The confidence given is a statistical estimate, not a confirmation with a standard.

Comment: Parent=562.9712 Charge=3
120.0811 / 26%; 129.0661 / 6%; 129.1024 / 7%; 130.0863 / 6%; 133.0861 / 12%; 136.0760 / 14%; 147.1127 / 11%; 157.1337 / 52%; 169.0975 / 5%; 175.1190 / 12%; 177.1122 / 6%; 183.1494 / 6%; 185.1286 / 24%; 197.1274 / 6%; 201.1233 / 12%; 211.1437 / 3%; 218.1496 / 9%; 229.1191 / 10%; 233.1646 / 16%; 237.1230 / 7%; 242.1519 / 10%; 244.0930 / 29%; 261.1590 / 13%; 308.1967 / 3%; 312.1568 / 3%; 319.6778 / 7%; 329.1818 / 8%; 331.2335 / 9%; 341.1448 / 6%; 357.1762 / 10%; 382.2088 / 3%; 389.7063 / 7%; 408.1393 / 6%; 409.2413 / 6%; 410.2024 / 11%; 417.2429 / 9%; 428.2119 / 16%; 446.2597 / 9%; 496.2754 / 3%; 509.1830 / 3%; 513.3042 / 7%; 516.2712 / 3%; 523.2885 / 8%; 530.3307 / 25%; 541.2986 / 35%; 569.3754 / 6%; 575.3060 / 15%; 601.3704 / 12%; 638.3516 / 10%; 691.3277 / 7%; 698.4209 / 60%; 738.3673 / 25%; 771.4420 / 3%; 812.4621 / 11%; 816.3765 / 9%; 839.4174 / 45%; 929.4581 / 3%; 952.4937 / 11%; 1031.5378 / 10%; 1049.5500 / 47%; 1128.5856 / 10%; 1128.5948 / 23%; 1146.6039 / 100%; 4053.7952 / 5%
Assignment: ALGADLPPLTYEDLAK
Assignment confidence: almost certain
Could also be: none close
Mods: none | Theoretical neutral mass: 1685.8876 Da | Share of listed intensity explained: 67% | Cleavages seen: 13 of 15 | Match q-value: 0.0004 | Taxon: Sordaria macrospora | Neutral mass: 1685.892 Da | Residues whose order the peaks leave open: A1-L2, A4-D5
What each peak is:
147.1127: y1
218.1496: y2
331.2335: y3
446.2597: y4
575.3060: y5
738.3673: y6
839.4174: y7
952.4937: y8
1049.5500: y9
1146.6039: y10
185.1286: b2
242.1519: b3
428.2119: b5
541.2986: b6
638.3516: b7
129.1024: y1-H2O
130.0863: y1-NH3
201.1233: y2-NH3
1031.5378: y9-H2O
516.2712: y9-H2O++
1128.5948: y10-H2O
410.2024: b5-H2O
523.2885: b6-H2O
157.1337: a2
513.3042: a6
129.0661: internal GA
183.1494: internal LP-CO
211.1437: internal LP
229.1191: internal DL
244.0930: internal GAD
308.1967: internal LPP
357.1762: internal LGAD
408.1393: internal YED
409.2413: internal PPLT
136.0760: Imm-Y

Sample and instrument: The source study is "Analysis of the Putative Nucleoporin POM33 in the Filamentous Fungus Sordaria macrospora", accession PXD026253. Source species: Sordaria macrospora. Digest: trypsin. Recorded on Q Exactive HF. These are deconvoluted peaks, so an ion of higher charge, the precursor included, can appear at its 1+ m/z.